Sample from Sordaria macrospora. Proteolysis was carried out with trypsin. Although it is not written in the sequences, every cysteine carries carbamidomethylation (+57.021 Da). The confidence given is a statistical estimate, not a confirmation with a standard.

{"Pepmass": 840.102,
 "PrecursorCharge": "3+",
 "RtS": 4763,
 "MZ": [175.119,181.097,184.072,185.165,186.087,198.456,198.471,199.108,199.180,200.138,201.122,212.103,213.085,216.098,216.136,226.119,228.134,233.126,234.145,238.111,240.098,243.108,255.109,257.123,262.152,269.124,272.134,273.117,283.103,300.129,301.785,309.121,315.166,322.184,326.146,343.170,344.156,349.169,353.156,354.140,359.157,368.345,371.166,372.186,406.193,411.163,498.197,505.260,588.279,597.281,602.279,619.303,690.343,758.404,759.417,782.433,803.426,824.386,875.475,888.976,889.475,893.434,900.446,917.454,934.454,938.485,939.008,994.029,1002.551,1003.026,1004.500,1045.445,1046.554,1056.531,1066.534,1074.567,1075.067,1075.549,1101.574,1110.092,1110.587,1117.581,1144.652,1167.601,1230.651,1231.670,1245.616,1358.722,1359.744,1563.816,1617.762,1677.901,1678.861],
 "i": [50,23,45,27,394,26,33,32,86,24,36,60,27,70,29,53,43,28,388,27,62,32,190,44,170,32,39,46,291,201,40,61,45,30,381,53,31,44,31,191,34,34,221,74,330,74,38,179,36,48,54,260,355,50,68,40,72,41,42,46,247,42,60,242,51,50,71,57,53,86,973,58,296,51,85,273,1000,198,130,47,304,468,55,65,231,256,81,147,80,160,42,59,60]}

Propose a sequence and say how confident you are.
GGANAGSQVVDGFKLISNLANVGDSK
P(correct): 99%

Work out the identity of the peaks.
b(3) = 186.087, internal QV-CO = 200.138, internal IS = 201.122, internal SQ = 216.098, y(2)-H2O = 216.136, internal QV = 228.134, y(2) = 234.145, internal GAN = 243.108, internal GSQ-H2O = 255.109, internal ANA = 257.123, a(4) = 272.134, internal GSQ = 273.117, b(4)-NH3 = 283.103, b(4) = 300.129, internal SQV = 315.166, a(5) = 343.170, internal AGSQ = 344.156, y(3) = 349.169, b(5)-H2O = 353.156, b(5)-NH3 = 354.140, internal VGDS = 359.157, b(5) = 371.166, internal GSQV = 372.186, y(4) = 406.193, b(6)-NH3 = 411.163, b(7)-NH3 = 498.197, y(5) = 505.260, y(6)-NH3 = 602.279, y(6) = 619.303, y(7) = 690.343, y(8) = 803.426, b(10)-NH3 = 824.386, y(17)(2+) = 888.976, y(9)-NH3 = 900.446, y(19)-NH3(2+) = 994.029, y(19)(2+) = 1002.551, y(10) = 1004.500, y(21)(2+) = 1074.567, y(22)-NH3(2+) = 1101.574, y(22)(2+) = 1110.092, y(11) = 1117.581

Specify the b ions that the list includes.
b3, b4 and b5.

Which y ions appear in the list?
y2, y3, y4, y5, y6, y7, y8, y10, y11, y17, y19, y21 and y22.

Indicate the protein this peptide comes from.
O-acetylhomoserine aminocarboxypropyltransferase (SMACR_02379, A0A8S8ZSU4), residues 349 to 374.

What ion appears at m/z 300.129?
Peak at m/z 300.129, assigned b(4): the first 4 residues (GGAN), charge 1+.